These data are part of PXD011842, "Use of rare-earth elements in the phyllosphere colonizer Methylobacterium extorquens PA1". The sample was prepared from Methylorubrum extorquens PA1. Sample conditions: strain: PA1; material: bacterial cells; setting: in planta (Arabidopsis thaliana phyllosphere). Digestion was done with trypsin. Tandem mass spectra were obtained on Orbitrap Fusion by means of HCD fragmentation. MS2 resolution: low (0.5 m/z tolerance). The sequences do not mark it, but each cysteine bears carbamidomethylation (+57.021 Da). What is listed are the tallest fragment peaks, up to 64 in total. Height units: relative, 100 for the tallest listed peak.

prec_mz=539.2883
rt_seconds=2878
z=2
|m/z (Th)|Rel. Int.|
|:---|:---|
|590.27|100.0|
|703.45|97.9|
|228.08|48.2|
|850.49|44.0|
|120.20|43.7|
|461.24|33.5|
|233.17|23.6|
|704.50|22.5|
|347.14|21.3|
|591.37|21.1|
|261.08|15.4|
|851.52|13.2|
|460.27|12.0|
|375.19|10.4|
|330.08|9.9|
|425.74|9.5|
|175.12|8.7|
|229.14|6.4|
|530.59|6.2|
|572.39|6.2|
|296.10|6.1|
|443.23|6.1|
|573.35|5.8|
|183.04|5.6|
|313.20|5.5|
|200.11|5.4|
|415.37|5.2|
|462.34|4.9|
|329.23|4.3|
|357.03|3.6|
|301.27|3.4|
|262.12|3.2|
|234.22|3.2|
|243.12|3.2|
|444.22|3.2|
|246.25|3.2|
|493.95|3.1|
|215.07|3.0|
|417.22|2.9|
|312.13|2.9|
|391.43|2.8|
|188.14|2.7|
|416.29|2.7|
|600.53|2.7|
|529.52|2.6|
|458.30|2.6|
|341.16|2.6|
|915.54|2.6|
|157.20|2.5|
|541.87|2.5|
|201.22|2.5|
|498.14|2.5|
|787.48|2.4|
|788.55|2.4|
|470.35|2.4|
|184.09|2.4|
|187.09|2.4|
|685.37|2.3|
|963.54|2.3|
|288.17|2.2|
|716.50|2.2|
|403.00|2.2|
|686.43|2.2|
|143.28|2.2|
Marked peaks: 175.12 is y1 | 246.25 is y2 | 347.14 is y3 | 461.24 is y4 | 590.27 is y5 | 703.45 is y6 | 850.49 is y7 | 425.74 is y7++ | 963.54 is y8 | 228.08 is b3 | 375.19 is b4 | 329.23 is y3-H2O | 330.08 is y3-NH3 | 443.23 is y4-H2O | 685.37 is y6-H2O | 470.35 is b5-H2O | 200.11 is a3 | 460.27 is a5 | 120.20 is Imm-F | 462.34 is y4 isotope | 591.37 is y5 isotope | 704.50 is y6 isotope | 851.52 is y7 isotope
Suggested sequence: GGLFLENTAR - 99%
Modifications: none
Calculated monoisotopic mass: 1076.5615 Da
Bonds covered: 8 of 9
Precursor neutral mass: 1076.562 Da